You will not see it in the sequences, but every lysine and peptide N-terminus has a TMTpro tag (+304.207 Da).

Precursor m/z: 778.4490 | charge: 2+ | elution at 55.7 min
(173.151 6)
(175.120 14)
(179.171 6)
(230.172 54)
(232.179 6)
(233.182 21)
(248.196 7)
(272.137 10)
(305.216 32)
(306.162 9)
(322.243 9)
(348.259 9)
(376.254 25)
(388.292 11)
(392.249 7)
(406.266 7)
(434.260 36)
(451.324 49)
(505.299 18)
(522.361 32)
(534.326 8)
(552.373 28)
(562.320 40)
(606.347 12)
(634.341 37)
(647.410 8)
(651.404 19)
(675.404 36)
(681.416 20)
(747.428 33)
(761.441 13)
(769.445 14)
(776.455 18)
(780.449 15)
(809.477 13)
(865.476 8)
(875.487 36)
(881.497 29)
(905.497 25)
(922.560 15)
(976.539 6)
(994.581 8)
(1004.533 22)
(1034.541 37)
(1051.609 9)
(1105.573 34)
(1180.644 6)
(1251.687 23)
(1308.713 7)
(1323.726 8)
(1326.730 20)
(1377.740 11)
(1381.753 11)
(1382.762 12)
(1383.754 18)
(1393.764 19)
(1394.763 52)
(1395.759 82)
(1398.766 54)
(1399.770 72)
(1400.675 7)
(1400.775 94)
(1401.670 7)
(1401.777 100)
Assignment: AEELQETK
Assignment confidence: 0.99
PTMs: only the fixed ones; Monoisotopic mass: 1554.8750 Da; Precursor error: +5.4 ppm; Intensity explained: 28%; Bonds covered: 7 of 7; Organism: Mus musculus
Annotated peaks: y1 = 451.324, y2 = 552.373, y3 = 681.416, y4 = 809.477, y5 = 922.560, y6 = 1051.609, y7 = 1180.644, b1 = 376.254, b2 = 505.299, b3 = 634.341, b4 = 747.428, b5 = 875.487, b6 = 1004.533, b7 = 1105.573, a1 = 348.259, a3 = 606.347, a6 = 976.539, prec-H2O^2 = 769.445, intact tag = 305.216

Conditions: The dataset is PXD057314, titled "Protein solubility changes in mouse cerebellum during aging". Organism(s): Mus musculus. Sample conditions: run type: fraction series; material: cerebellum; fraction: 42. Digestion of the proteins employed trypsin. Run on Orbitrap Exploris 480, fragmented with HCD.